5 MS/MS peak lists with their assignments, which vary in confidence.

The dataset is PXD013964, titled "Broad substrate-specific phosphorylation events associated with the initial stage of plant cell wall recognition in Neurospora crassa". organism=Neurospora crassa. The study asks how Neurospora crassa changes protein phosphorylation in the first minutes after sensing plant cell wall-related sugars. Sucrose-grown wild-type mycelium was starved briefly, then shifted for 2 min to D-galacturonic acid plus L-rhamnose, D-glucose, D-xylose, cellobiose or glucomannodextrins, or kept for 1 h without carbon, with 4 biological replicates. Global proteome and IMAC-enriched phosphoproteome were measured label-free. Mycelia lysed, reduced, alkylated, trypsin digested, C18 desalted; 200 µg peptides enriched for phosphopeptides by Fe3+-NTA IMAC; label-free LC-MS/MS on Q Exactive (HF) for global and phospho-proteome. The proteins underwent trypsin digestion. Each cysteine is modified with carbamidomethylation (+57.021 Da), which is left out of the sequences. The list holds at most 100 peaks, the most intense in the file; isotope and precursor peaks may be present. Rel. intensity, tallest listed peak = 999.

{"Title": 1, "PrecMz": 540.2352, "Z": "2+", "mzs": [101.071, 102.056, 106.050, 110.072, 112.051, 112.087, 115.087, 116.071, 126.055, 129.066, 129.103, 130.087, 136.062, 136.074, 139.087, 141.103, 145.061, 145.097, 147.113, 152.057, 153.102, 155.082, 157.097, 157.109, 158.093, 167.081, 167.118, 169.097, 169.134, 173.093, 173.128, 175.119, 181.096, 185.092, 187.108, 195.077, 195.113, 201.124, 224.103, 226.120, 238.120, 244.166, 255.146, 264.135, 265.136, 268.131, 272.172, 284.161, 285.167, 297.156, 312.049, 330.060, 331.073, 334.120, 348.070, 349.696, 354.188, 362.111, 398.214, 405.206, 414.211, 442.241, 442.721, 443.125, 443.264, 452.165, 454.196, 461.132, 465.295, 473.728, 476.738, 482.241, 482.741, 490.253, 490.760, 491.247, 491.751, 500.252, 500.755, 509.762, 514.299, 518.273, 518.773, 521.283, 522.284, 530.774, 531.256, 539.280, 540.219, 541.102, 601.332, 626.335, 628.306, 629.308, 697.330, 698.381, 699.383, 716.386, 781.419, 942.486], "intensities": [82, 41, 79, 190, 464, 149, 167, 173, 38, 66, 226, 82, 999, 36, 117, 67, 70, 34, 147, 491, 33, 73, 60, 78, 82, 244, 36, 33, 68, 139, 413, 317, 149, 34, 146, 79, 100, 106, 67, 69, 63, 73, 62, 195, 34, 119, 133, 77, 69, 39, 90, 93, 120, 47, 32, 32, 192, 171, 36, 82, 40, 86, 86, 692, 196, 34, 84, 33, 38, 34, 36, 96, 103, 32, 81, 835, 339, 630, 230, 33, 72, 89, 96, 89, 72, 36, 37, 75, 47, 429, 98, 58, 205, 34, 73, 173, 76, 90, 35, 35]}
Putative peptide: GARS[Phospho]PSRDGP
Assignment confidence: 0.99
Share of listed intensity explained: 19% | Precursor neutral mass: 1078.456 Da | Order not shown by the fragments: G1-A2, R3-S4, S6-D8
Marked peaks: 101.071 a2, 112.087 R-NH3 immonium, 116.071 y1, 129.066 b2, 155.082 y2-H2O, 173.093 y2, 354.188 b4-H3PO4, 405.206 b8-H3PO4^2, 452.165 b4, 454.196 b8^2, 491.247 parent-H3PO4^2, 491.751 parent-H3PO4^2 iso1, 531.256 y5, 628.306 y6, 629.308 y6 iso1, 697.330 y7-H3PO4

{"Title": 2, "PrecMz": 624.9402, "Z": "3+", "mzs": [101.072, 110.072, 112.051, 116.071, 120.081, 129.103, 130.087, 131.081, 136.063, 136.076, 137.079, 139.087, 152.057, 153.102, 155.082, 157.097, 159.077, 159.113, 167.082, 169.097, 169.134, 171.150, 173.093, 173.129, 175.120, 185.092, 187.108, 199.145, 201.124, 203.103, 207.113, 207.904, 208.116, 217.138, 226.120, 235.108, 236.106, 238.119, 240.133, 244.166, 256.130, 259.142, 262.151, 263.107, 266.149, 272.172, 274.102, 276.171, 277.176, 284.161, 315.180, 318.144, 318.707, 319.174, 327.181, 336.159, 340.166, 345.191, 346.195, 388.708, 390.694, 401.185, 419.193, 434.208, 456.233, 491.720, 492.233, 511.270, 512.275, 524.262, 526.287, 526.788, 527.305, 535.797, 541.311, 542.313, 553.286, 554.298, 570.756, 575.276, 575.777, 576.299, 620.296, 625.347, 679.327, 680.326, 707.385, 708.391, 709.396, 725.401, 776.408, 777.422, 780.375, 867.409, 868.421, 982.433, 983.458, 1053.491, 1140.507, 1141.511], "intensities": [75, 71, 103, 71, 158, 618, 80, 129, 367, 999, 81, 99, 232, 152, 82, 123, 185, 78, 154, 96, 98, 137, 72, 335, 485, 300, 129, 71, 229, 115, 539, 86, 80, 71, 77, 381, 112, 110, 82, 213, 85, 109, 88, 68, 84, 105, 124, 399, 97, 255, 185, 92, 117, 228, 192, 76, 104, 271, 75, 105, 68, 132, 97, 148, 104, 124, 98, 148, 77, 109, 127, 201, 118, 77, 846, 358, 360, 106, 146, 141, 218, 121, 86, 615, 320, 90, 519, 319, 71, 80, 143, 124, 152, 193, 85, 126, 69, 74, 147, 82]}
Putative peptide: YATTVVSADSTGS[Phospho]PHGSR
Assignment confidence: 0.98
Share of listed intensity explained: 31% | Precursor neutral mass: 1871.799 Da | Order not shown by the fragments: Y1-A2, T4-S13
Marked peaks: 110.072 H immonium, 136.076 Y immonium, 137.079 Y immonium iso1, 175.120 y1, 207.113 a2, 208.116 a2 iso1, 235.108 b2, 262.151 y2, 274.102 internal-SAD, 318.144 b3-H2O, 319.174 y3, 336.159 b3, 340.166 y7-H3PO4^2, 390.694 y8-H3PO4^2, 419.193 b4-H2O, 434.208 y9-H3PO4^2, 456.233 y4, 491.720 y10-H3PO4^2, 553.286 y5, 570.756 y12-H3PO4^2, 620.296 y13-H3PO4^2, 679.327 y7-H3PO4, 680.326 y7-H3PO4 iso1, 780.375 y8-H3PO4, 867.409 y9-H3PO4, 982.433 y10-H3PO4, 1140.507 y12-H3PO4, 1141.511 y12-H3PO4 iso1

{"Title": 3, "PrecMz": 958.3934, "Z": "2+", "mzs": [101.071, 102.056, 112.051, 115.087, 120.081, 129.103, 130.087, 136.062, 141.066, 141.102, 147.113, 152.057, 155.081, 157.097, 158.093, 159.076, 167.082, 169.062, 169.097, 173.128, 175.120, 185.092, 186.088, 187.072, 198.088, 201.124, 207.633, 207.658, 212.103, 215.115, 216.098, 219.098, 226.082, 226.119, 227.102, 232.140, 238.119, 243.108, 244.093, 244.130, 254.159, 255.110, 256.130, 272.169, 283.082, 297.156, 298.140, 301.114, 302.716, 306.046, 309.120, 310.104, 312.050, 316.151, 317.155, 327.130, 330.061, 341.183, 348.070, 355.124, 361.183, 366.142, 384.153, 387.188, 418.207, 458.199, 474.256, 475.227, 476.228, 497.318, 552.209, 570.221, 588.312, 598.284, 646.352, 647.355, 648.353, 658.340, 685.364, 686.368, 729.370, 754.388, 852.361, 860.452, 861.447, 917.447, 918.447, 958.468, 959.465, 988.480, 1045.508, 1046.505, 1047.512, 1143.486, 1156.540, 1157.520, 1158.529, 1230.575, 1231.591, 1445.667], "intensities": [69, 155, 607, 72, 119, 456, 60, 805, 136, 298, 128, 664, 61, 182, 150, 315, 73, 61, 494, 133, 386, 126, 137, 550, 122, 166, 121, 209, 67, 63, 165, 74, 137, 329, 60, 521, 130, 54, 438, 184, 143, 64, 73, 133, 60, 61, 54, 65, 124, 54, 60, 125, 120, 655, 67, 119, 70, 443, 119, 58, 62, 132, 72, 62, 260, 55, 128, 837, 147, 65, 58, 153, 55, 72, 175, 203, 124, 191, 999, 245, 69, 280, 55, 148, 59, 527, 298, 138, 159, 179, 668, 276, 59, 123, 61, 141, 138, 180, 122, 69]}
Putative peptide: GEGEGGTGQGAYS[Phospho]PLGGEGR
Assignment confidence: 0.99
Share of listed intensity explained: 44% | Precursor neutral mass: 1914.772 Da | Order not shown by the fragments: G1-E2, E4-Q9, G10-Y12
Marked peaks: 101.071 Q immonium, 102.056 E immonium, 158.093 y1-NH3, 159.076 a2, 169.062 b2-H2O, 175.120 y1, 187.072 b2, 215.115 y2-NH3, 216.098 a3, 226.082 b3-H2O, 232.140 y2, 243.108 internal-GQG, 244.093 b3, 301.114 internal-GEGG, 355.124 b4-H2O, 361.183 y3, 418.207 y4, 458.199 y5-NH3, 475.227 y5, 476.228 y5 iso1, 570.221 b7-H2O, 588.312 y6, 685.364 y7, 686.368 y7 iso1, 754.388 y8-H3PO4, 852.361 y8, 917.447 y9-H3PO4, 918.447 y9-H3PO4 iso1, 988.480 y10-H3PO4, 1045.508 y11-H3PO4, 1046.505 y11-H3PO4 iso1, 1047.512 y11-H3PO4 iso2, 1143.486 y11, 1445.667 y16-H3PO4

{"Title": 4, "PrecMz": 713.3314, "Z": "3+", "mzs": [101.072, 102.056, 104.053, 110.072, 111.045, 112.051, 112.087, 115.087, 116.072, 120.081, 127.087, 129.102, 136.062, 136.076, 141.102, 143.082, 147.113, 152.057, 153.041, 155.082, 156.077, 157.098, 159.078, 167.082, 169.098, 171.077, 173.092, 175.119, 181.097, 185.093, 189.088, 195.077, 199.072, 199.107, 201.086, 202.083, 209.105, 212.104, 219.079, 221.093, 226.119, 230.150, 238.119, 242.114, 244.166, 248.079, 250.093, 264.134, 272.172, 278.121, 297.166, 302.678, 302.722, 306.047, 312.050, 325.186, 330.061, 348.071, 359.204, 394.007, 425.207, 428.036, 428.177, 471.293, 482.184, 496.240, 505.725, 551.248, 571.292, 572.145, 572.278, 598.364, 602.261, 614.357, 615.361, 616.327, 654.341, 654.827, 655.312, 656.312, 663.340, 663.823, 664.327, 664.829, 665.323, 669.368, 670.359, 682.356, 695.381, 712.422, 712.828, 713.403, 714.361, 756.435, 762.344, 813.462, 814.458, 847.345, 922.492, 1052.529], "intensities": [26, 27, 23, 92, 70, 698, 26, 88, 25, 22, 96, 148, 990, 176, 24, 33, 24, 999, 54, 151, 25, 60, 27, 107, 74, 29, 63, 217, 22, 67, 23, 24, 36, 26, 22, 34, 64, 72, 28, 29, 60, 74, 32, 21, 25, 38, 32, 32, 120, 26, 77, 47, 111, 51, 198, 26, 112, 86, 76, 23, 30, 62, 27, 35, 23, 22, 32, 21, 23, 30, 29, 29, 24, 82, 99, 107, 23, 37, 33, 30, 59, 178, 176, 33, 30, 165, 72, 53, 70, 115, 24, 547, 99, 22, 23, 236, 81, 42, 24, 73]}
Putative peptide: AASESTAT[Phospho]PSENVPTQKPSR
Assignment confidence: 0.35
Next best: AAS[Phospho]ESTATPSENVPTQKPSR, 0.25; AASES[Phospho]TATPSENVPTQKPSR, 0.15; AASEST[Phospho]ATPSENVPTQKPSR, 0.05
Same sequence; the site is what is uncertain.
Precursor neutral mass: 2136.972 Da
Marked peaks (best match): 101.072 Q immonium, 102.056 E immonium, 112.087 R-NH3 immonium, 115.087 a2, 143.082 b2, 175.119 y1, 212.104 b3-H2O, 359.204 y3, 428.177 b5-H2O, 615.361 y5, 670.359 y12^2, 813.462 y7, 814.458 y7 iso1

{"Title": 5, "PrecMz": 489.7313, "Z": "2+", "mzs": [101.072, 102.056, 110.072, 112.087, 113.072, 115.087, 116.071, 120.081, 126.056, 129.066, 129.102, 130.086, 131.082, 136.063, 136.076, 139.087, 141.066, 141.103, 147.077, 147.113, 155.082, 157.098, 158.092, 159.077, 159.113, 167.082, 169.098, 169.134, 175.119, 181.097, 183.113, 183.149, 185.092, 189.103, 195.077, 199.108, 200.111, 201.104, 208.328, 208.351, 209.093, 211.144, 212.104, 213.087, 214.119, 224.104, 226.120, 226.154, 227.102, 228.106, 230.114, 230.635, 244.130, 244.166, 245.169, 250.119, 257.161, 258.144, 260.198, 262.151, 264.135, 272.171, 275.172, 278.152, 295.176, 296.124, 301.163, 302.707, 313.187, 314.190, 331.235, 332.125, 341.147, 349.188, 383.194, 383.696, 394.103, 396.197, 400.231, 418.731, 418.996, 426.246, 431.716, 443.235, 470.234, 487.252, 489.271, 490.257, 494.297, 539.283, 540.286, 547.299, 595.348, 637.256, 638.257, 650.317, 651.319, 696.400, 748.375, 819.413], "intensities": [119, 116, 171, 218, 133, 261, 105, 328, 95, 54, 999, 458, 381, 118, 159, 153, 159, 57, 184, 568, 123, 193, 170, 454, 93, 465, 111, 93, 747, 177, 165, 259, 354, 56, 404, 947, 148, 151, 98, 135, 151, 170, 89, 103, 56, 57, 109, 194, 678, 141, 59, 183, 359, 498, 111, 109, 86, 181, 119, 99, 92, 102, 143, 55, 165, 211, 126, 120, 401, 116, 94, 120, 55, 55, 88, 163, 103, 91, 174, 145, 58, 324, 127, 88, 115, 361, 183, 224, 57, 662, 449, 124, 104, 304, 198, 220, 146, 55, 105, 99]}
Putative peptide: TT[Phospho]TTYALK
Assignment confidence: 0.45
Next best: T[Phospho]TTTYALK, 0.40
Same sequence; the site is what is uncertain.
Precursor neutral mass: 977.448 Da
Marked peaks (best match): 129.102 y1-H2O, 130.086 y1-NH3, 136.076 Y immonium, 147.113 y1, 185.092 b2-H3PO4, 260.198 y2, 331.235 y3, 494.297 y4, 595.348 y5, 696.400 y6